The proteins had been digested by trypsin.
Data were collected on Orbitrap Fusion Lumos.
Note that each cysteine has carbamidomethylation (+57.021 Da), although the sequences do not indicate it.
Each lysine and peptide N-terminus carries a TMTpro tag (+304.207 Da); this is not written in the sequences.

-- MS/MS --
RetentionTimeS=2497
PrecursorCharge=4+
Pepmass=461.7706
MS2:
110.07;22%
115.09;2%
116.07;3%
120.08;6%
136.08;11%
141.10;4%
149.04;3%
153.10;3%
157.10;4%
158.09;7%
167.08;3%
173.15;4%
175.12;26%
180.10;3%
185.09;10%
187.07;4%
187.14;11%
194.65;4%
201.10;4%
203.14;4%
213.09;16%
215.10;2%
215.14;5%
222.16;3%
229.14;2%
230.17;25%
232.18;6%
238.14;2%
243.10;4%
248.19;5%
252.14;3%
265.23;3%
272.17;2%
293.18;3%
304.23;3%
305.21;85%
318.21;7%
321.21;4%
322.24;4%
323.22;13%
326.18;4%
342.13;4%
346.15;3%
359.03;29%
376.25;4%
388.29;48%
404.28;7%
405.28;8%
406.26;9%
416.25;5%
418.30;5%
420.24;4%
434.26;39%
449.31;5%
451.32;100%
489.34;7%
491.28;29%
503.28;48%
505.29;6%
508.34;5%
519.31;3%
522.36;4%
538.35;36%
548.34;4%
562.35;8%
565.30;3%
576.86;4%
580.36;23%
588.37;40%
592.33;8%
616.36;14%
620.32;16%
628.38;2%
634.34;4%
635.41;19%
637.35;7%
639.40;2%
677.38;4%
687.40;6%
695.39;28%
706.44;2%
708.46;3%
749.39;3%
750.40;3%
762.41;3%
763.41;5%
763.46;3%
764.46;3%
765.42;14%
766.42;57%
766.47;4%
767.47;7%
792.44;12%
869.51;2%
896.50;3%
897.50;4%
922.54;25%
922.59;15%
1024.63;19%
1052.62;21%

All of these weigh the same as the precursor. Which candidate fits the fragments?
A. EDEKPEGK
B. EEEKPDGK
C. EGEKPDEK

EGEKPDEK (C). b and y ions matched to peaks: 3 for A, 4 for B and 8 for C.

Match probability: 0.99
Fragment assignments: y1+ = 451.32 | intact tag = 305.21 | b1+ = 434.26 | b2+ = 491.28 | y3+ = 695.39 | y2+ = 580.36 | b4+ = 1052.62 | a4+ = 1024.63 | b3+ = 620.32 | y4+ = 792.44 | a1+ = 406.26 | a3+ = 592.33 | y2-H2O+ = 562.35 | int(PDE) = 342.13 | y3-H2O+ = 677.38